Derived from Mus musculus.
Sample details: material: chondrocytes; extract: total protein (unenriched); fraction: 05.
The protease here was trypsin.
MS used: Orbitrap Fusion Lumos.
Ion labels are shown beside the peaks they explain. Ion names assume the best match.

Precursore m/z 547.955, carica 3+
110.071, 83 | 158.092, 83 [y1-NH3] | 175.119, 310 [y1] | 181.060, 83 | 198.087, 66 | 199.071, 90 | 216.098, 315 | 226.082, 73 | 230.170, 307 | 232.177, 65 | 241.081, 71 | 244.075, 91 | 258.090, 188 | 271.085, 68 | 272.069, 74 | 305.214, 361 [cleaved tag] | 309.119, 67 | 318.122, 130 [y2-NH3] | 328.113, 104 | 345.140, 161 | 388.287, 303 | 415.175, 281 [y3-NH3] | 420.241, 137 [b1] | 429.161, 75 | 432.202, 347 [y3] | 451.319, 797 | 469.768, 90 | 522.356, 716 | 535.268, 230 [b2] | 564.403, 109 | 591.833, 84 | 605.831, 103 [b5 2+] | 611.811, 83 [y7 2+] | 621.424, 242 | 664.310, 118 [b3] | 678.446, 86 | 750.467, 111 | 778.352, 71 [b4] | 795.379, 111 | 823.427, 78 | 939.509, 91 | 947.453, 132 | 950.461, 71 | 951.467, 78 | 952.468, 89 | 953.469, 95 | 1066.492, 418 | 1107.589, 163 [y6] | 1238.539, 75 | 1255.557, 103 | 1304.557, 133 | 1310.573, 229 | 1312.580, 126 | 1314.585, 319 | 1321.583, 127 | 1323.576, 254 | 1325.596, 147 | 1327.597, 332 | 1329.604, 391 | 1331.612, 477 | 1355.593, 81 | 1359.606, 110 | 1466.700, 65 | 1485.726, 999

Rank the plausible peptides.
[+304.2071]-DDENK[+304.2071]PC[+57.0215]R
Reliability: very high, 99%
Runners-up: -

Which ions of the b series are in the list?
b1, b2, b3, b4 and b5.

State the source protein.
E3 ubiquitin-protein ligase UHRF1 (Uhrf1, Q8VDF2), residues 312 to 319.